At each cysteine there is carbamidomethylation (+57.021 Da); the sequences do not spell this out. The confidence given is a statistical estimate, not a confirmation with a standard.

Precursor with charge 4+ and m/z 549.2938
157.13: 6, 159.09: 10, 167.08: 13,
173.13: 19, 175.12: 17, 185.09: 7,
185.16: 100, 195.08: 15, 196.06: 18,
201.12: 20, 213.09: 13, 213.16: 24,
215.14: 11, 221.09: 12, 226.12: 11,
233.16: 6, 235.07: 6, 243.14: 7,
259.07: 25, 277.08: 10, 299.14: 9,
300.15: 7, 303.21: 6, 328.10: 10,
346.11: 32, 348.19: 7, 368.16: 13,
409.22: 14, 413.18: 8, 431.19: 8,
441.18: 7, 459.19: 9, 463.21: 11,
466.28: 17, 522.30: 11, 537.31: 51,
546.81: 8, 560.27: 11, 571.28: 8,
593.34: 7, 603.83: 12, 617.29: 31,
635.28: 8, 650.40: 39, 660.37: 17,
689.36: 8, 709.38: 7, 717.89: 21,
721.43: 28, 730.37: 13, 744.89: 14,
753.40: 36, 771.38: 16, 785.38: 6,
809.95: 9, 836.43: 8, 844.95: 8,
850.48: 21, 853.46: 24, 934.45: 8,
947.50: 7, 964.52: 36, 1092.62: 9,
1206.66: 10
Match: VIEM(ox)SLADLNKNEALAYRK
P(correct): 99%
Chemical formula: C95H160N26O31S
Calculated monoisotopic mass: 2193.1464 Da
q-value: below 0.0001
Protein: Small ribosomal subunit protein eS1 (PHATRDRAFT_17545, B7FPM3)
Protein positions: 65-83
Organism: Phaeodactylum tricornutum
Precursor neutral mass: 2193.146 Da
Residues the ladder does not order: V1-I2, E3-M4, R18-K19
Fragment matches:
- 173.13: internal-SL-CO
- 185.16: a2
- 201.12: internal-SL
- 213.16: b2
- 235.07: internal-M(ox)S
- 259.07: internal-EM(ox)-H2O
- 277.08: internal-EM(ox)
- 300.15: internal-LAD
- 303.21: y2
- 348.19: internal-LAY
- 466.28: y3
- 537.31: y4
- 546.81: y9++
- 603.83: y10++
- 650.40: y5
- 660.37: y11++
- 689.36: b6
- 709.38: y12-NH3++
- 717.89: y12++
- 721.43: y6
- 744.89: y13-NH3++
- 753.40: y13++
- 809.95: y14++
- 844.95: y15-NH3++
- 850.48: y7
- 853.46: y15++
- 947.50: y8-NH3
- 964.52: y8
- 1092.62: y9
- 1206.66: y10

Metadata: The sample was sourced from Phaeodactylum tricornutum. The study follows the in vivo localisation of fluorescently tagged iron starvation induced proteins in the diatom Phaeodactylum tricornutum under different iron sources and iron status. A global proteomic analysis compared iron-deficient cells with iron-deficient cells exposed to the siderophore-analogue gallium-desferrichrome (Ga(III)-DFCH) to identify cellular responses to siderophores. Recorded for this sample: material: cells. enzyme=trypsin. Measurements were performed with Q Exactive Plus as the instrument.